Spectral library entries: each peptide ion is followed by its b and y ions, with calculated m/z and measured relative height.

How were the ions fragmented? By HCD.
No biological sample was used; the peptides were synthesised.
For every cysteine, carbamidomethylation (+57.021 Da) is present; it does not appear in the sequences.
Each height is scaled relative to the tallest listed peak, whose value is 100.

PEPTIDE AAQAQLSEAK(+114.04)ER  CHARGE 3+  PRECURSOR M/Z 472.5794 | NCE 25
- 1145.591,5% y9
- 1074.554,11% y8
- 946.495,58% y7
- 833.411,100% y6
- 799.394,2% b8
- 746.379,55% y5
- 672.847,19% y11++
- 670.352,5% b7
- 637.328,50% y10++
- 617.337,78% y4
- 583.320,14% b6
- 573.299,60% y9++
- 546.299,42% y3
- 537.781,13% y8++
- 473.751,22% y7++
- 470.236,19% b5
- 417.209,28% y6++
- 373.693,5% y5++
- 342.177,15% b4
- 309.172,17% y4++
- 304.162,22% y2
- 273.653,6% y3++
- 271.140,29% b3
- 175.119,8% y1
- 143.081,50% b2

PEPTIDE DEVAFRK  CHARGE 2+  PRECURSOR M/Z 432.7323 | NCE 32
- 749.430,2% y6
- 620.388,70% y5
- 521.319,100% y4
- 450.282,23% y3
- 375.219,5% y6++
- 344.145,6% b3
- 310.698,10% y5++
- 303.214,4% y2
- 261.163,5% y4++
- 245.077,74% b2
- 147.113,3% y1

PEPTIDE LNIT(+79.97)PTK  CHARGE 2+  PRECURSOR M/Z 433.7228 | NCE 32
- 753.354,47% y6
- 720.333,3% b6
- 639.311,26% y5
- 526.227,11% y4
- 345.213,100% y3
- 341.218,15% b3
- 248.160,11% y2
- 228.134,82% b2
- 147.113,61% y1

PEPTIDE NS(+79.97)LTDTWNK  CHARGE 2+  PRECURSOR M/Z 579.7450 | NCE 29
- 877.441,22% y7
- 764.357,100% y6
- 663.310,36% y5
- 548.283,26% y4
- 447.235,15% y3
- 439.224,4% y7++
- 282.049,13% b2
- 261.156,29% y2
- 147.113,26% y1

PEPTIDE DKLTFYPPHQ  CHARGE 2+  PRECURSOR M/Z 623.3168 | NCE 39
- 1002.504,1% y8
- 889.420,3% y7
- 768.393,5% b6
- 641.304,7% y5
- 605.329,3% b5
- 478.241,100% y4
- 458.261,2% b4
- 381.188,24% y3
- 357.213,15% b3
- 284.135,35% y2
- 244.129,23% b2
- 147.076,27% y1

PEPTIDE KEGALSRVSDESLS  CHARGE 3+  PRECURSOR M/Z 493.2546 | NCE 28
- 686.857,41% b13++
- 630.315,100% b12++
- 586.799,19% b11++
- 522.278,11% b10++
- 464.764,1% b9++
- 219.134,5% y2
- 106.050,28% y1

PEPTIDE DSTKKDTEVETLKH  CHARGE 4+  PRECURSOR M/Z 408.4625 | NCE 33
- 905.421,2% b8
- 855.457,1% y7
- 726.414,9% y6
- 664.364,2% y11++
- 627.346,19% y5
- 600.317,7% y10++
- 567.270,3% b10++
- 560.304,4% b5
- 536.269,4% y9++
- 505.939,10% y13+++
- 502.748,5% b9++
- 498.303,25% y4
- 478.756,7% y8++
- 476.928,18% y12+++
- 453.214,6% b8++
- 443.245,7% y11+++
- 428.232,4% y7++
- 400.547,2% y10+++
- 397.256,13% y3
- 363.711,11% y6++
- 338.169,6% b6++
- 319.506,2% y8+++
- 314.177,4% y5++
- 284.172,21% y2
- 280.656,4% b5++
- 249.655,18% y4++
- 203.066,11% b2
- 199.132,4% y3++
- 156.077,100% y1

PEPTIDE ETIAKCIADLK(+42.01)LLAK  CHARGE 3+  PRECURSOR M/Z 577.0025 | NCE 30
- 1186.686,11% y10
- 1115.577,11% b10
- 1026.656,8% y9
- 1002.492,6% b9
- 913.572,48% y8
- 842.535,100% y7
- 816.428,6% b7
- 800.479,5% y14++
- 749.955,26% y13++
- 727.508,38% y6
- 703.344,11% b6
- 693.413,31% y12++
- 657.894,23% y11++
- 643.345,3% b11++
- 614.424,64% y5
- 543.314,3% b5
- 457.289,2% y8++
- 444.318,36% y4
- 421.771,4% y7++
- 415.219,2% b4
- 364.257,14% y6++
- 344.182,2% b3
- 331.234,24% y3
- 307.715,3% y5++
- 231.098,13% b2
- 218.150,34% y2
- 147.113,15% y1

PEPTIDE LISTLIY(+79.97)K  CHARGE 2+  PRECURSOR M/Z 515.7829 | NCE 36
- 917.474,4% y7
- 804.390,60% y6
- 717.358,11% y5
- 616.311,21% y4
- 503.227,43% y3
- 415.255,7% b4
- 390.142,100% y2
- 314.207,3% b3
- 227.175,24% b2
- 147.113,17% y1

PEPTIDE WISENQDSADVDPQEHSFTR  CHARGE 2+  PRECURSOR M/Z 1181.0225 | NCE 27
- 1488.671,16% y13
- 1360.565,26% b12
- 1330.602,11% y11
- 1215.575,11% y10
- 1146.470,11% b10
- 1116.507,26% y9
- 1031.443,37% b9
- 1001.480,100% y8
- 923.404,5% y16++
- 873.374,11% b7
- 776.369,5% y6
- 758.347,5% b6
- 647.326,16% y5
- 510.267,16% y4
- 423.235,5% y3

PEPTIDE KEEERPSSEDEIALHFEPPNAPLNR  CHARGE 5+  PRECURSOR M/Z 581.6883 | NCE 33
- 1316.560,1% b11
- 1062.498,4% b18++
- 1013.971,17% b17++
- 949.450,5% b16++
- 875.916,8% b15++
- 807.386,14% b14++
- 779.033,3% b20+++
- 750.844,13% b13++
- 715.326,5% b12++
- 708.668,53% b18+++
- 684.379,7% y6
- 676.317,61% b17+++
- 672.331,1% b5
- 658.784,18% b11++
- 633.302,9% b16+++
- 594.262,10% b10++
- 584.280,16% b15+++
- 577.801,2% y10++
- 570.336,14% y5
- 536.749,2% b9++
- 499.299,100% y4
- 439.746,2% y8++
- 402.246,39% y3
- 289.162,12% y2
- 285.672,2% y5++
- 258.145,1% b2
- 250.153,47% y4++
- 175.119,16% y1

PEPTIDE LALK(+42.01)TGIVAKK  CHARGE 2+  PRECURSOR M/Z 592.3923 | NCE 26
- 1070.693,6% y10
- 1037.672,3% b10
- 999.656,28% y9
- 909.577,3% b9
- 886.572,36% y8
- 838.540,4% b8
- 739.471,4% b7
- 716.466,52% y7
- 626.387,2% b6
- 615.419,19% y6
- 569.366,4% b5
- 558.397,2% y5
- 535.850,36% y10++
- 500.332,100% y9++
- 468.318,12% b4
- 445.313,8% y4
- 443.790,11% y8++
- 346.245,9% y3
- 298.213,7% b3
- 275.208,7% y2
- 185.128,22% b2
- 147.113,10% y1

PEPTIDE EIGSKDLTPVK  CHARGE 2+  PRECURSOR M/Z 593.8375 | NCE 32
- 1040.562,8% b10
- 944.541,82% y9
- 887.520,10% y8
- 844.441,22% b8
- 800.488,17% y7
- 743.393,6% b7
- 672.393,28% y6
- 630.309,9% b6
- 557.366,14% y5
- 529.316,32% y10++
- 472.774,55% y9++
- 471.251,8% b9++
- 444.282,19% y4
- 400.747,7% y7++
- 343.234,72% y3
- 300.155,5% b3
- 246.181,24% y2
- 243.134,23% b2
- 147.113,100% y1